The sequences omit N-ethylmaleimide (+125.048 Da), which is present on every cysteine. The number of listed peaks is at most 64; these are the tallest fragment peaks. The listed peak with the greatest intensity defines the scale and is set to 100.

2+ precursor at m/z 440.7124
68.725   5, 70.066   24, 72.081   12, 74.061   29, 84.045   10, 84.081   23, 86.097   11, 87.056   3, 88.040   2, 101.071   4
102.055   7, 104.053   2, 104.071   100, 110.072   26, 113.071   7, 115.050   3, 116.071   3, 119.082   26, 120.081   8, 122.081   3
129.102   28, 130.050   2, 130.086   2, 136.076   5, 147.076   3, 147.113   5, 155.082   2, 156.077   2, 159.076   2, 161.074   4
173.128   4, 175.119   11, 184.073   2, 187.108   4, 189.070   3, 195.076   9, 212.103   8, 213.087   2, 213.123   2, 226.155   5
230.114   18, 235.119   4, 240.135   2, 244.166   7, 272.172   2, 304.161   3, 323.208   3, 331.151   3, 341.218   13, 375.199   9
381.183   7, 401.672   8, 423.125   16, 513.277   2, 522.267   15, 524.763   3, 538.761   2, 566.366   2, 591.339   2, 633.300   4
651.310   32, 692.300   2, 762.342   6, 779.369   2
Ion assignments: {"y5": 651.310, "a1": 74.061, "b2": 230.114, "y4": 522.267, "y1": 175.119, "immonium E-H2O": 84.045, "y3": 375.199, "immonium F": 120.081, "b2-H2O": 212.103, "immonium E": 102.055, "y6-H2O²⁺": 381.183, "y6-NH3": 762.342, "y5-H2O": 633.300, "immonium Q": 101.071, "y2": 304.161, "b2-NH3": 213.087, "y6": 779.369}
Best hit: TQEFAER - 99%
Modified residues: none | Explained intensity: 30% | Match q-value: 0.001 | Protein match: Calponin-homology (CH) domain-containing protein (fln-2, D0VWL6) | Protein's organism: Caenorhabditis elegans | Precursor neutral mass: 879.410 Da

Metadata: Organism(s): Caenorhabditis elegans. Experimental condition: material: whole worms; genotype: wild type; time: day 5 of adulthood; extract: diGly (K-ε-GG) peptide enrichment; treatment: vector RNAi (control). Enzyme: trypsin. Instrument used: Q Exactive HF. Fragmentation used: HCD.